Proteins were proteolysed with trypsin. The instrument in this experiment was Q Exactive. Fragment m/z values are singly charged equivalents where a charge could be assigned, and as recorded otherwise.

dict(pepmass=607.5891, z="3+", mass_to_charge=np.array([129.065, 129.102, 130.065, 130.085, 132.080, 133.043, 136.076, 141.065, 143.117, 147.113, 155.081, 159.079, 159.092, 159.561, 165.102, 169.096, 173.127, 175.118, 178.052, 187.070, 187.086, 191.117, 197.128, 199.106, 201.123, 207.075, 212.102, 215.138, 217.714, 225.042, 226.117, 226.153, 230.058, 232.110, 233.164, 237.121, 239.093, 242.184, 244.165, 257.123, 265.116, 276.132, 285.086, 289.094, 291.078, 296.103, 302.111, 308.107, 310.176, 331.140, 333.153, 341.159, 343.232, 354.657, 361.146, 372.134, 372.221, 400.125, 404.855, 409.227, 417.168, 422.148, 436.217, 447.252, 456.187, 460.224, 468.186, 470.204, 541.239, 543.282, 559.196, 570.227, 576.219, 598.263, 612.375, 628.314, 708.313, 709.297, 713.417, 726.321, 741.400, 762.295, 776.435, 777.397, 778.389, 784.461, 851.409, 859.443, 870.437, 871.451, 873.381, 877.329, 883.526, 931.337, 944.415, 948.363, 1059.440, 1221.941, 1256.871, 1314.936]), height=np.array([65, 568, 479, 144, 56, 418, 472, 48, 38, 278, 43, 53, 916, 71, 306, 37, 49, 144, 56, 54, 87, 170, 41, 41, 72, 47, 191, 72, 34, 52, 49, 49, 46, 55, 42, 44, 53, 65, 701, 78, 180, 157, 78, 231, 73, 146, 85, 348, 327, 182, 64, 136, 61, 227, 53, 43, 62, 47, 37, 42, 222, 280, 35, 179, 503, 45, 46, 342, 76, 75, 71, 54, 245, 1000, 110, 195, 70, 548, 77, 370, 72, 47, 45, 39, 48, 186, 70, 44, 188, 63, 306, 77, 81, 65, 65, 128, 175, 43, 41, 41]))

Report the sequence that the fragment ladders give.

The precursor ion (m/z 607.5891, charge 3+) has a neutral mass of 1819.745 Da.

We read the y series from the C-terminus, starting from water plus a proton (19.018):
y1 147.113: +128.095 = K
y2 310.176: +163.063 = Y
y3 470.204: +160.028 = C(+57.02)
y4 541.239: +71.035 = A
y5 598.263: +57.024 = G
y6 726.321: +128.058 = Q
y7 873.381: +147.060 = F
y8 944.415: +71.034 = A
y9 1059.440: +115.025 = D
From the end of the y ladder to the whole peptide (MH+): 761.31 = a stretch that the mass alone does not identify

b series, N-terminal end first, starting from the mass of a proton (1.007):
b2 308.107: +307.100 = tentatively C(+57.02) + F, order unknown
b3 422.148: +114.041 = N
b5 576.219: +154.071 = tentatively G + P, order unknown
b6 762.295: +186.076 = W
b7 877.329: +115.034 = D
b8 948.363: +71.034 = A

That gives [gap 307.100]N[gap 154.071]WDAFQGAC[Carbamidomethyl]YK; these steps do not settle the rest.

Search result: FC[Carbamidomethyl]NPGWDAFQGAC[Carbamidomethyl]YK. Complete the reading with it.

The gap of 307.100 is FC[Carbamidomethyl], calculated 307.099.
The gap of 154.071 is PG, calculated 154.074.
Calculated mass 1819.745 Da; observed 1819.745 Da.

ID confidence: secure, 99%
Fragment matches:
129.065 → GA internal
129.102 → y1-18
130.085 → y1-17
133.043 → immonium C(cam)
136.076 → immonium Y
147.113 → y1
155.081 → PG internal
159.092 → immonium W
187.070 → DA internal
212.102 → NP internal
257.123 → QGA internal
276.132 → FQ internal
289.094 → GAC[Carbamidomethyl] internal
302.111 → WD internal
308.107 → b2
310.176 → y2
333.153 → FQG internal
341.159 → PGW internal
372.134 → C[Carbamidomethyl]NP internal
422.148 → b3
456.187 → PGWD internal
470.204 → y3
541.239 → y4
559.196 → b5-17
576.219 → b5
598.263 → y5
709.297 → y6-17
726.321 → y6
762.295 → b6
873.381 → y7
877.329 → b7
931.337 → b8-17
944.415 → y8
948.363 → b8
1059.440 → y9